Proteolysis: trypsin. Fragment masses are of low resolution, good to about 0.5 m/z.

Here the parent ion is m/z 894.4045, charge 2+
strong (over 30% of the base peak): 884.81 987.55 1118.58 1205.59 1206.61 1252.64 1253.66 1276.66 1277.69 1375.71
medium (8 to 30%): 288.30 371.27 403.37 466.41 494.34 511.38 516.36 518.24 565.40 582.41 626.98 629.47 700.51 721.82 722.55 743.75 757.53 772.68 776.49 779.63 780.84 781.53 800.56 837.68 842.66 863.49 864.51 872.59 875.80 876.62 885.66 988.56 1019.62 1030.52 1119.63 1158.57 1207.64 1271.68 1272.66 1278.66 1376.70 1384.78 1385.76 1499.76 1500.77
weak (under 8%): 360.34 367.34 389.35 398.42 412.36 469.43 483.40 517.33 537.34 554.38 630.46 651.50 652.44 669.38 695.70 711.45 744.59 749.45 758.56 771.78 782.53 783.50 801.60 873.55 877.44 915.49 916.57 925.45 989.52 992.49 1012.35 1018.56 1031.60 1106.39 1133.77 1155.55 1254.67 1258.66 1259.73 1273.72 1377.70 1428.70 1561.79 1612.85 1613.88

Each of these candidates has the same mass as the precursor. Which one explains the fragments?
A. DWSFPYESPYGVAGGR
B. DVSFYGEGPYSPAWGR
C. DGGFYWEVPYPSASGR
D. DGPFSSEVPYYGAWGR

The peptide is DWSFPYESPYGVAGGR (A).

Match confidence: 0.99
Annotated peaks: 360.34 (y4), 516.36 (y6), 776.49 (y8), 863.49 (y9), 992.49 (y10), 1155.55 (y11), 1252.64 (y12), 626.98 (y12(2+)), 700.51 (y13(2+)), 925.45 (b7), 1012.35 (b8), 1428.70 (b12), 1499.76 (b13), 1613.88 (b15), 371.27 (b3-H2O), 518.24 (b4-H2O), 517.33 (y6 isotope), 864.51 (y9 isotope), 1253.66 (y12 isotope), 1500.77 (b13 isotope)